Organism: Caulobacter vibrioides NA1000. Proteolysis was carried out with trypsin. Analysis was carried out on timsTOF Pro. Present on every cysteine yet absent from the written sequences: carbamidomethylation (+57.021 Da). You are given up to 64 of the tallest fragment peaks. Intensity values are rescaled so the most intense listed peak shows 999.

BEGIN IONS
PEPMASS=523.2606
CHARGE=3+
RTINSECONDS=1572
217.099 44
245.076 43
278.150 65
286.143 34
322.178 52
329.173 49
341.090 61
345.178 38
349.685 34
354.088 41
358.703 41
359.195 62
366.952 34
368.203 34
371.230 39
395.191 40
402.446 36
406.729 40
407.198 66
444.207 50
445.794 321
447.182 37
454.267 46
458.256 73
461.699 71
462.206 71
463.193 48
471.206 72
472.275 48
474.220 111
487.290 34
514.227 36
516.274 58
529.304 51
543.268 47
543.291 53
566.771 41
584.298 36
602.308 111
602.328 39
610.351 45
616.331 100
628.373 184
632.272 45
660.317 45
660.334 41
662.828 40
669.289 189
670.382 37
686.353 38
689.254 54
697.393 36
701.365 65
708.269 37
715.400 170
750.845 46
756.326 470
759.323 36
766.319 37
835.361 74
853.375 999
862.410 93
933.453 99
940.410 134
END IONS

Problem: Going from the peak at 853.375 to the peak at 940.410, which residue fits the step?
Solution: Here the gap is 87.035, a match for serine (S) with its residue mass of 87.032.

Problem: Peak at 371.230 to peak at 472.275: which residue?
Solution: The gap equals 101.045 and corresponds to threonine (T), which has a residue mass of 101.048.

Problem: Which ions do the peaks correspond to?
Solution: y2 at 278.150, y3 at 407.198, y5 at 669.289, y6 at 756.326, y7 at 853.375, y8 at 940.410, b3 at 371.230, b4 at 472.275, b5 at 529.304, b6 at 628.373, b7 at 715.400, b8^2 at 406.729, y7-18 at 835.361, y8-18^2 at 461.699, b4-18 at 454.267, b6-18 at 610.351, b7-18 at 697.393, b7-17^2 at 349.685, internal DE at 245.076, internal TGVS at 345.178, internal KET at 359.195

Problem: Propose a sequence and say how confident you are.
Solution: IKETGVSPSFDEMK - almost certain, 99%